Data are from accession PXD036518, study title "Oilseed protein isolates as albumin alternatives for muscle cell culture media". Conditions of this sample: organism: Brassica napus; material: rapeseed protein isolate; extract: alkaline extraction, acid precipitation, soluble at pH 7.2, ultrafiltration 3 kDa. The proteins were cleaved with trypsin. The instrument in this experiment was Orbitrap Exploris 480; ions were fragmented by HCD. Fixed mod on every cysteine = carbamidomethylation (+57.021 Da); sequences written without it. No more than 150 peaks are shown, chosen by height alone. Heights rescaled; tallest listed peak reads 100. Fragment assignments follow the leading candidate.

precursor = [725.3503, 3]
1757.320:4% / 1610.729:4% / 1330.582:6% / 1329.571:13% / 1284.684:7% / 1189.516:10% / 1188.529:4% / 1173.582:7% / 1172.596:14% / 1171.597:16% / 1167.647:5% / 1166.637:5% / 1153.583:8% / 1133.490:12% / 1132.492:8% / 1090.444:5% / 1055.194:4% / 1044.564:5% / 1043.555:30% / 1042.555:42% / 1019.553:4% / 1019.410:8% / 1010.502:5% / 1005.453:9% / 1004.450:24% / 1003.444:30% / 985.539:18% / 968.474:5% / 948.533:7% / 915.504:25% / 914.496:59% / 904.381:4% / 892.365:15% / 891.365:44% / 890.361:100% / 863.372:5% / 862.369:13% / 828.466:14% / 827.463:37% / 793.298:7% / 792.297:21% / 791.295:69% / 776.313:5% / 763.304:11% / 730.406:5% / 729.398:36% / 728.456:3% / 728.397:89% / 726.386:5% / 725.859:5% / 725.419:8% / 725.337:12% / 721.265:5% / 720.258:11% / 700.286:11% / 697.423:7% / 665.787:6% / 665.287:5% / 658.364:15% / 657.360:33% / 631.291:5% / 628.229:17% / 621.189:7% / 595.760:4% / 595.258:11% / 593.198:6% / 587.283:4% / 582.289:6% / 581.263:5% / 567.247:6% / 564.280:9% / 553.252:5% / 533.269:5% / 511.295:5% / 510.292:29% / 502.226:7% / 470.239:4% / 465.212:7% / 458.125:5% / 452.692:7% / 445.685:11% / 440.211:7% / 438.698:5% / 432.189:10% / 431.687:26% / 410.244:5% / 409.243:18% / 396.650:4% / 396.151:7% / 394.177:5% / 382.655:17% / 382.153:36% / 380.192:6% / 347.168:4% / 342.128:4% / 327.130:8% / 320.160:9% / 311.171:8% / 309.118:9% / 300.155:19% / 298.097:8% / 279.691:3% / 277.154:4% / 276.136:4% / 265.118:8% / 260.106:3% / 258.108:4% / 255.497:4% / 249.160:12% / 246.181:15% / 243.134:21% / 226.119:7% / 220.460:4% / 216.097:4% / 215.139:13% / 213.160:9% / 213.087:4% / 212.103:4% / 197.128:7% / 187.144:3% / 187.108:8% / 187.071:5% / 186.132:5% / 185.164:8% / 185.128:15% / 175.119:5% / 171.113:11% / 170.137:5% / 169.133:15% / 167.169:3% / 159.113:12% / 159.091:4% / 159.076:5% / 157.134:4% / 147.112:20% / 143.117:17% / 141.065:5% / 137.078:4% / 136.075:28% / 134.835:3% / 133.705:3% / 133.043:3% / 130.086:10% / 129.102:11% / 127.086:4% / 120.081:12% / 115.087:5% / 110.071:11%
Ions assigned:
  147.112 y1 +K
  246.181 y2 +V
  409.243 y3 +Y
  510.292 y4 +T
  657.360 y5 +F
  728.397 y6 +A
  827.463 y7 +V
  914.496 y8 +S
  985.539 y9 +A
  1042.555 y10 +G
  1171.597 y11 +E
  1284.684 y12 +L
  171.113 b2 +AV
  628.229 b5 +CHC
  791.295 b6 +Y
  396.151 b6 2+
  890.361 b7 +V
  445.685 b7 2+
  1003.444 b8 +L
  502.226 b8 2+
  1132.492 b9 +E
  1189.516 b10 +G
  595.258 b10 2+
  129.102 y1-H2O
  130.086 y1-NH3
  1153.583 y11-H2O
  1329.571 b12-H2O
  665.287 b12-H2O 2+
  143.117 a2
  763.304 a6
  862.369 a7
  141.065 int(AS-H2O)
  159.076 int(AS)
  159.113 int(SV-CO)
  185.164 int(VL-CO)
  187.071 int(EG)
  187.108 int(SV)
  213.160 int(VL)
  215.139 int(LE-CO)
  216.097 int(GAS)
  243.134 int(LE)
  258.108 int(EGA)
  260.106 int(VC)
  265.118 int(TY)
  298.097 int(CH)
  300.155 int(LEG)
  320.160 int(AFT)
  458.125 int(CHC)
  621.189 int(CHCY)
  110.071 H immonium
  120.081 F immonium
  133.043 C(cam) immonium
  136.075 Y immonium
  137.078 Y immonium 13C
  396.650 b6 2+ 13C
  410.244 y3 13C
  511.295 y4 13C
  595.760 b10 2+ 13C
  658.364 y5 13C
  665.787 b12-H2O 2+ 13C
  729.398 y6 13C
  730.406 y6 13C2
  792.297 b6 13C
  793.298 b6 13C2
  828.466 y7 13C
  863.372 a7 13C
  891.365 b7 13C
  892.365 b7 13C2
  915.504 y8 13C
  1004.450 b8 13C
  1005.453 b8 13C2
  1043.555 y10 13C
  1044.564 y10 13C2
  1172.596 y11 13C
  1330.582 b12-H2O 13C
Proposed sequence: AVCHCYVLEGASVAFTYVK (prob. 99%)
Monoisotopic mass: 2173.0336 Da
Mass error: -2.1 ppm
Cleavages seen: 15 of 18
Measured neutral mass: 2173.029 Da